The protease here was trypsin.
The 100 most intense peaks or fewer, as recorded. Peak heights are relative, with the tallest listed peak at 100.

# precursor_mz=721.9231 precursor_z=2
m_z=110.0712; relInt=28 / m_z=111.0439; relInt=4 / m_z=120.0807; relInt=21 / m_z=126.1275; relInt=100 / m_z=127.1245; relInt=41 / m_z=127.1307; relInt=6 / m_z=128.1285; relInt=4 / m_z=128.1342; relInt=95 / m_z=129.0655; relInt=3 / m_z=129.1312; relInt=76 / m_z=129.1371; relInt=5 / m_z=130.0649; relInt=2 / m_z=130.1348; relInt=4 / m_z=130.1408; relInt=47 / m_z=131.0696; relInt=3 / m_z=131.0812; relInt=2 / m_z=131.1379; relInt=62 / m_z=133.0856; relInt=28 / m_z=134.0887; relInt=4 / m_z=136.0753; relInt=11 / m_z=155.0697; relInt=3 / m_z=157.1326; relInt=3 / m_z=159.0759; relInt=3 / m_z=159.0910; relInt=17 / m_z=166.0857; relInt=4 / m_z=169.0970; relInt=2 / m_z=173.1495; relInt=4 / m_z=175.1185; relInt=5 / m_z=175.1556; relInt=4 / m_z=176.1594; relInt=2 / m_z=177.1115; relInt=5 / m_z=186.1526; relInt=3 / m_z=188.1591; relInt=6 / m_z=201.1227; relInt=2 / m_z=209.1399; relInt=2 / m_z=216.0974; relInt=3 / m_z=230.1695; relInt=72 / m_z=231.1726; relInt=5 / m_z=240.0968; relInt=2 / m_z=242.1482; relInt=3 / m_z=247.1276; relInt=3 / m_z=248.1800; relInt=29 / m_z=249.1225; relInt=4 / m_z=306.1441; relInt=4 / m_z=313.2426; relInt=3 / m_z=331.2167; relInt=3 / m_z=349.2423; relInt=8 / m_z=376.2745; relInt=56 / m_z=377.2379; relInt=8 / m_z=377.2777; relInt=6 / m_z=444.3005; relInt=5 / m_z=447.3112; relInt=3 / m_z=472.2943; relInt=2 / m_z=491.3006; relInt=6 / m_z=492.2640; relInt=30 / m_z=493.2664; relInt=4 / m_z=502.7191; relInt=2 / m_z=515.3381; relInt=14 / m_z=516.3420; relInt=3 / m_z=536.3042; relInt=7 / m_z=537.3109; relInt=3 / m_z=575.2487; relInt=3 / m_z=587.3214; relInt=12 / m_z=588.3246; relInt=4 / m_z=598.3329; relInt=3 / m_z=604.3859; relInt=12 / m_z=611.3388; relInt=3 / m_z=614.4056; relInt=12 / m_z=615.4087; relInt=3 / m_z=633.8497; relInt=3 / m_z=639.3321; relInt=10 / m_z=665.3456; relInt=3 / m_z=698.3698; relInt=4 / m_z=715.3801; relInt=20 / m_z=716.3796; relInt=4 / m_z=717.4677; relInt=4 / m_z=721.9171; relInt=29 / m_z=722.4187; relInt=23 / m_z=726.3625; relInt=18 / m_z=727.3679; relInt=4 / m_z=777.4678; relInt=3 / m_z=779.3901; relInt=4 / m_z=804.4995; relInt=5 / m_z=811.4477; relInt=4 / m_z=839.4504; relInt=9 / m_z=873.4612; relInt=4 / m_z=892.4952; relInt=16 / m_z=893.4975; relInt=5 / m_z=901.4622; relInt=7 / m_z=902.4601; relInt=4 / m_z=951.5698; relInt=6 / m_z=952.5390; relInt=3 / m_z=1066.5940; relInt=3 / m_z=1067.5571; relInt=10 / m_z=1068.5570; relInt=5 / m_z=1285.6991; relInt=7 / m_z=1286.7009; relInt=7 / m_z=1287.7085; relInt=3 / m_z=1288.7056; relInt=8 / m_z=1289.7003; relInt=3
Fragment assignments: 376.2745 y(1) +K[+229.1629] | 491.3006 y(2) +D | 604.3859 y(3) +L | 717.4677 y(4) +I | 804.4995 y(5) +S | 951.5698 y(6) +F | 1066.5940 y(7) +D | 377.2379 b(1) +[+229.1629]-F | 492.2640 b(2) +D | 639.3321 b(3) +F | 726.3625 b(4) +S | 839.4504 b(5) +I | 952.5390 b(6) +L | 1067.5571 b(7) +D | 349.2423 a(1) | 611.3388 a(3) | 698.3698 a(4) | 811.4477 a(5) | 721.9171 precursor²⁺ | 120.0807 imm(F) | 230.1695 tag ion | 126.1275 tag reporter | 127.1245 tag reporter | 127.1307 tag reporter | 128.1285 tag reporter | 128.1342 tag reporter | 129.1312 tag reporter | 129.1371 tag reporter | 130.1348 tag reporter | 130.1408 tag reporter | 131.1379 tag reporter | 231.1726 tag ion+i | 377.2777 y(1)+i | 493.2664 b(2)+i | 722.4187 precursor²⁺+i | 727.3679 b(4)+i | 1068.5570 b(7)+i
Sequence: [+229.1629]-FDFSILDK[+229.1629] [0.90]
Chemical formula: C63[13C]8H109N11[15N]2O18; Matched intensity: 68%; Neutral mass: 1441.832 Da